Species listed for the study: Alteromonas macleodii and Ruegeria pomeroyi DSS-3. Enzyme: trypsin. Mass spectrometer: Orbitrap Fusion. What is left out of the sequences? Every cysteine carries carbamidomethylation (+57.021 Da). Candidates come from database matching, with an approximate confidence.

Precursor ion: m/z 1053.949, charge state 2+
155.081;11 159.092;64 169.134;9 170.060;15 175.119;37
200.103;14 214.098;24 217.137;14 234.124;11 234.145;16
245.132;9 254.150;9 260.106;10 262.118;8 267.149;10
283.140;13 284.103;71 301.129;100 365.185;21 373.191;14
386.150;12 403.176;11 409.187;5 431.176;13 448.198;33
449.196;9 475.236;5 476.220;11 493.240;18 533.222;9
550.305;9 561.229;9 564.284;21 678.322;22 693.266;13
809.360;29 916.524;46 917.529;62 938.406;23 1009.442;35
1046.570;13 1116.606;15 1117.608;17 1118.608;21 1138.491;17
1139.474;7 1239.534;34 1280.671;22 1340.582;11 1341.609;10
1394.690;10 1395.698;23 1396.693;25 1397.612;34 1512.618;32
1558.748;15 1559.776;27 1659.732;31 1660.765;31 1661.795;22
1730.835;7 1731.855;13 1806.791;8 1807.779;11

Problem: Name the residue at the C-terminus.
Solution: K, that is, lysine.

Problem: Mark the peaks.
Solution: y2 = 234.145; y3 = 365.185; y4 = 493.240; y5 = 564.284; y6 = 678.322; y7 = 809.360; y8 = 938.406; y9 = 1009.442; y10 = 1138.491; y11 = 1239.534; y12 = 1340.582; y13 = 1397.612; y14 = 1512.618; y16 = 1806.791; b2 = 301.129; b3 = 448.198; y4-H2O = 475.236; y4-NH3 = 476.220; y10-NH3²⁺ = 561.229; b2-NH3 = 284.103; b3-NH3 = 431.176; b5-NH3 = 693.266; internal AQ = 200.103; internal NF-CO = 234.124; internal QM = 260.106; internal NF = 262.118; internal NFF = 409.187; Imm-W = 159.092

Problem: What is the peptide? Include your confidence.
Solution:
1. WNFFDGTTEAEMNAQMSK: 0.99

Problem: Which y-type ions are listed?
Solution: y2, y3, y4, y5, y6, y7, y8, y9, y10, y11, y12, y13, y14 and y16.

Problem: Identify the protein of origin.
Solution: DnaJ domain protein (SPO2850, Q5LPJ8, Ruegeria pomeroyi), residues 76 to 93.

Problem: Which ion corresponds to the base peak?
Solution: At m/z 301.129: b2, corresponding to the first 2 residues (WN), charge 1+.